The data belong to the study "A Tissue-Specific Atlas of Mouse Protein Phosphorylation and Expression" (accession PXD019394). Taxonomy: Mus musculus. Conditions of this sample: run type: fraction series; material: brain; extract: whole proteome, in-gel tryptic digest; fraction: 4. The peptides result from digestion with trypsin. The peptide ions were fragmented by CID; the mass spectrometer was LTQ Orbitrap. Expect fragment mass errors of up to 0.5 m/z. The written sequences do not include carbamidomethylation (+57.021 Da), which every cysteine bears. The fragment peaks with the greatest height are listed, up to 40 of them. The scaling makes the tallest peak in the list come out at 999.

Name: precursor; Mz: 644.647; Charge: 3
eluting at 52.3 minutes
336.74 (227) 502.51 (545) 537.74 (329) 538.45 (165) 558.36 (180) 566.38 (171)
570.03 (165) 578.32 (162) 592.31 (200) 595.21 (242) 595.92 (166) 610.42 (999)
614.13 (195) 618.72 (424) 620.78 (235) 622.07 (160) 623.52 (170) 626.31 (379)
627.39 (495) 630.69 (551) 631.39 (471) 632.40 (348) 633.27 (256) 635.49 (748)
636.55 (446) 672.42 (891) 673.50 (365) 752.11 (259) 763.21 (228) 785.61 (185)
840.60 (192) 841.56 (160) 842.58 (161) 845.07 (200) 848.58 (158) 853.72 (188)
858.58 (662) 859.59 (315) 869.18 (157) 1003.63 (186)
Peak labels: 672.42: y6, 336.74: y6++, 858.58: y8 +DA, 853.72: y16++, 558.36: b5, 840.60: b8 +PAN, 1003.63: b9 +Y, 502.51: b9++, 537.74: b10++ +A, 622.07: b12-H2O++, 785.61: b15-H2O++, 630.69: b12++ or y12-H2O++, 673.50: y6 isotope, 859.59: y8 isotope
First choice: LLSEDPANYADAPTEGIR
P(correct): 0.90
Other possibilities: none close
Elemental formula: C83H130N22O31; Theoretical neutral mass: 1930.9272 Da; From protein: 5-oxoprolinase (Oplah, Q8K010); Location: 35-52; Order not shown by the fragments: S3-D5, P6-N8, D11-A12, P13-R18